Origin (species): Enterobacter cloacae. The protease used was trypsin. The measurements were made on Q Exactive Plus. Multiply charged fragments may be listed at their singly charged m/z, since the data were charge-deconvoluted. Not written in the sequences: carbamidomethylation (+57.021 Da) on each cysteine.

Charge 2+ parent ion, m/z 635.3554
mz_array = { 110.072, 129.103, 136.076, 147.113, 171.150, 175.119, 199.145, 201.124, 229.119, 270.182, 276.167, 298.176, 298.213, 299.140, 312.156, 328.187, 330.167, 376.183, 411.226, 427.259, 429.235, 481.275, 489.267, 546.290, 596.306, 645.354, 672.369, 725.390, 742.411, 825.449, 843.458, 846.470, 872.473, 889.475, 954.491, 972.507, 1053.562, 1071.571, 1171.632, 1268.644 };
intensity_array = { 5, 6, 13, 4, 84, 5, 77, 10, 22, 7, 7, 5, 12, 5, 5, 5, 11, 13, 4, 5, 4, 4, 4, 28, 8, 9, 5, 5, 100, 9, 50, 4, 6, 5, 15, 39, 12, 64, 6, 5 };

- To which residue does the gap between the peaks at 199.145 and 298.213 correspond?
  The distance between the peaks is 99.068, which fits the residue mass of valine (V), 99.068.

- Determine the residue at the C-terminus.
  Residue: lysine (K).

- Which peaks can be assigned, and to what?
  y1 +K (147.113) | y3 +ND (376.183) | y4 +L (489.267) | y5 +G (546.290) | y6 +V (645.354) | y7 +P (742.411) | y8 +T (843.458) | y9 +E (972.507) | y10 +V (1071.571) | b2 +VV (199.145) | b3 +V (298.213) | b4 +E (427.259) | y1-H2O (129.103) | y7-NH3 (725.390) | y8-H2O (825.449) | y9-H2O (954.491) | y10-H2O (1053.562) | a2 (171.150) | int. VE-CO (201.124) | int. VE (229.119) | int. VGL (270.182) | int. TPV (298.176) | int. VET-H2O (312.156) | int. VVE (328.187) | int. VET (330.167) | int. VVET (429.235) | int. PVGLN (481.275) | int. PVGLND (596.306)

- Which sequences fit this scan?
  VVVETPVGLNDK
Probability correct: 99%

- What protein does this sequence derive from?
  Chaperone protein DnaJ (dnaJ, A0A7H8U950), residues 330 to 341.